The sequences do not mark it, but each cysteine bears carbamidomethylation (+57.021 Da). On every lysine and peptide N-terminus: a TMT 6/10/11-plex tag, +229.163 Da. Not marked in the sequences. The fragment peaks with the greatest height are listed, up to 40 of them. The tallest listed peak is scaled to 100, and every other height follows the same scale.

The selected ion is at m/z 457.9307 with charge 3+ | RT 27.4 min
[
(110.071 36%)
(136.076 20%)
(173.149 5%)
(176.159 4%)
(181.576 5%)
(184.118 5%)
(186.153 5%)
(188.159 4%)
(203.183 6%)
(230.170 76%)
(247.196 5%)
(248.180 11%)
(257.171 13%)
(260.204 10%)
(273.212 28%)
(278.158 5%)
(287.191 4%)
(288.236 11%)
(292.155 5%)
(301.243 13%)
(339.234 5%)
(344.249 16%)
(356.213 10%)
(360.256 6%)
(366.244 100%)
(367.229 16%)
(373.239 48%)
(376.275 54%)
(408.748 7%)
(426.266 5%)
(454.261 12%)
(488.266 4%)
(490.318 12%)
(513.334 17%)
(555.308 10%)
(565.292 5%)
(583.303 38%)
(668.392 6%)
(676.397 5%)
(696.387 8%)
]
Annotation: 376.275 [y1] | 513.334 [y2] | 257.171 [y2++] | 676.397 [y3] | 367.229 [b1] | 184.118 [b1++] | 454.261 [b2] | 583.303 [b3] | 292.155 [b3++] | 696.387 [b4] | 565.292 [b3-H2O] | 339.234 [a1] | 426.266 [a2] | 555.308 [a3] | 668.392 [a4] | 110.071 [Imm-H] | 136.076 [Imm-Y] | 230.170 [cleaved tag]
Leading candidate: HSEIYHK (0.99)
Calculated mass: 1370.7712 Da
Mass error: -0.7 ppm
Bonds covered: 6 of 6
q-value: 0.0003

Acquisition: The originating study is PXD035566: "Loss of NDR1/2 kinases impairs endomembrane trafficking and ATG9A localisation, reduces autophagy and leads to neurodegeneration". The sample is from Mus musculus. Sample details: strain: C57BL/6J background; material: hippocampus; time: postnatal day 20; extract: total proteome (phospho-enrichment flow-through), high-pH reversed-phase fraction; tmt mix: 5 control and 5 Ndr1/2 double knockout hippocampi; fraction: high-pH fraction 4. Cleavage enzyme: trypsin. Fragmentation was carried out by HCD, with Orbitrap Eclipse as the instrument.